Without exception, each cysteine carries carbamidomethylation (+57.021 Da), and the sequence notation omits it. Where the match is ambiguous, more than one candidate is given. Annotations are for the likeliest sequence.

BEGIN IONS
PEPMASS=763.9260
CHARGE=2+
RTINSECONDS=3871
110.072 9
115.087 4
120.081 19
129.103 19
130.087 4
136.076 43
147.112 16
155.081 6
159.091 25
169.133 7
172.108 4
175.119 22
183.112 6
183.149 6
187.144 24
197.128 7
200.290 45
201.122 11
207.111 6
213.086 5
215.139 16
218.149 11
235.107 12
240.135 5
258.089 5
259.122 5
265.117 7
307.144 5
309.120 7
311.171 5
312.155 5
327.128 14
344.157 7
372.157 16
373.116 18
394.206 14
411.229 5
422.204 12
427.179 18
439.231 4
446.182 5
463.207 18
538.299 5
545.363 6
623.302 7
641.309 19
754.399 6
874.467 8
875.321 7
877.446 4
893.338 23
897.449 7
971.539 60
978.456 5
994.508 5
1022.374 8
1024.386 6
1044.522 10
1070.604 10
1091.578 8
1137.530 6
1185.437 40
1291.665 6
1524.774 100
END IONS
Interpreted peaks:
m/z 147.112: y1 +K
m/z 218.149: y2 +A
m/z 545.363: y5 +TLI
m/z 971.539: y9
m/z 1070.604: y10 +V
m/z 344.157: b4
m/z 129.103: y1-H2O
m/z 130.087: y1-NH3
m/z 201.122: y2-NH3
m/z 327.128: b4-NH3
m/z 439.231: b5-H2O
m/z 538.299: b6-H2O
m/z 172.108: a2
Ranked matches:
* QAGSIVPDVDTLIAK: fairly confident
Mods: none
Error: +1.5 ppm
Explained intensity: 20%
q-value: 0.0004
Species: Apis mellifera
Precursor neutral mass: 1525.837 Da
Order taken from the database: Q1-S4, P7-D10, T11-I13
Apparently also in the isolation window: TLDETENWLYEEGEDCQR, charge 3, m/z 762.99; its peaks: y1 175.119, b2 215.139, y3 463.207, y7 893.338, y8 1022.374, y9 1185.437

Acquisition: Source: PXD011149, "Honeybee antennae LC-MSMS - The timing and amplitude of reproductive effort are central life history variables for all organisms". In terms of species, the sample is from Apis mellifera. Protease used: trypsin. Tandem mass spectra were obtained on Q Exactive.